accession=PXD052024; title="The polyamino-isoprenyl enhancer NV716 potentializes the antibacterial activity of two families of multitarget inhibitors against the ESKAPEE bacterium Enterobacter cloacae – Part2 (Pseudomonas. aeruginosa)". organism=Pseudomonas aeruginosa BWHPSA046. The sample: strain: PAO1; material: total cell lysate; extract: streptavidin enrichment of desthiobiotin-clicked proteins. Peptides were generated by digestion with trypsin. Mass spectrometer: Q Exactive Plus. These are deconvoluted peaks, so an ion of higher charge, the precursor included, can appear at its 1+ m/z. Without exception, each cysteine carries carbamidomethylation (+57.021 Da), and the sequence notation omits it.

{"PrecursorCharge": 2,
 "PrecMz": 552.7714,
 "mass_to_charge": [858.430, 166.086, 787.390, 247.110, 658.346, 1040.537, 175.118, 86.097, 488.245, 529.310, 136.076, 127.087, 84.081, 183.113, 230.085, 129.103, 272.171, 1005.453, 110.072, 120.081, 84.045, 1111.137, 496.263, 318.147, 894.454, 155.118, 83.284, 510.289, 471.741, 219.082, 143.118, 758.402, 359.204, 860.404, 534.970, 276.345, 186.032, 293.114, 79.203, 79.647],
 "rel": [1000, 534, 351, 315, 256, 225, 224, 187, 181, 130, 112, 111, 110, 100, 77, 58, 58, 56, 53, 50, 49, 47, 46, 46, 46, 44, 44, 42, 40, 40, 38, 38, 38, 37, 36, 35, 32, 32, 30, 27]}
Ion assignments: {"175.12": "y1 +R", "272.17": "y2 +P", "359.20": "y3 +S", "529.31": "y5 +GL", "658.35": "y6 +E", "787.39": "y7 +E", "858.43": "y8 +A", "1005.45": "y9 +M(+15.99)", "247.11": "b2 +VM(+15.99)", "318.15": "b3 +A", "183.11": "b2-CH4SO", "84.05": "imm E-H2O", "86.10": "imm L/I"}
Candidate peptides:
1. VM(+15.99)AEEGLSPR (99%)
Modified residues: oxidation on M2 | Mass error: +0.1 ppm | Cleavages seen: 8 of 9 | Protein's organism: Pseudomonas aeruginosa | Observed mass: 1103.528 Da | Residues the ladder does not order: G6-L7